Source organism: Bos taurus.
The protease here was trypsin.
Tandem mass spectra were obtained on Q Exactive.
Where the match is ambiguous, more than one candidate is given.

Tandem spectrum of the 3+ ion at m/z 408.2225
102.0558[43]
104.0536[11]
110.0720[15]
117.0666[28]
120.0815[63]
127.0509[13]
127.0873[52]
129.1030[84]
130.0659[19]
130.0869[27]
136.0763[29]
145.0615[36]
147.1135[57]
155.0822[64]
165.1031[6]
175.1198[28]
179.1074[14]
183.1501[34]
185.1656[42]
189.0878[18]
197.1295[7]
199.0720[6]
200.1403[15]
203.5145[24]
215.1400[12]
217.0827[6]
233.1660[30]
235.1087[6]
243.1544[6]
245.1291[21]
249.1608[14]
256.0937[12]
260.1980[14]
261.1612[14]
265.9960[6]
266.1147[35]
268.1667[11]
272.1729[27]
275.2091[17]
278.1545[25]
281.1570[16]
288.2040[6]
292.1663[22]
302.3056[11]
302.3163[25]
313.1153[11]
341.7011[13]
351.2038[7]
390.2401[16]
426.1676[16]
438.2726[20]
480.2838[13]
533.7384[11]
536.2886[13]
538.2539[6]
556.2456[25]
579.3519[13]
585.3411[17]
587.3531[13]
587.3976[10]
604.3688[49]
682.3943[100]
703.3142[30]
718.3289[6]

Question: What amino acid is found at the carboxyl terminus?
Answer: K, that is, lysine.

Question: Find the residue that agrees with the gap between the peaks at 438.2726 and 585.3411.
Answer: The gap equals 147.0685 and corresponds to phenylalanine (F), which has a residue mass of 147.0684.

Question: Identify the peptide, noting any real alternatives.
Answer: GSEGPLPFYKK
Assignment confidence: high, 99%

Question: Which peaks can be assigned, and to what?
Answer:
y5+: 682.3943
y1-H2O+: 129.1030
imm F: 120.0815
y1+: 147.1135
imm E: 102.0558
b2+: 145.0615
imm Y: 136.0763
a2+: 117.0666
y1-NH3+: 130.0869
y3+: 438.2726
y2+: 275.2091
y4+: 585.3411
b2-H2O+: 127.0509
internal-PFYK: 536.2886
y5++: 341.7011
b3-H2O+: 256.0937
b4-H2O+: 313.1153
internal-GPL: 268.1667

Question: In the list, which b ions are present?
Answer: b2.

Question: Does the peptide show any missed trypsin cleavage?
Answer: Yes: after K10 (1 in all).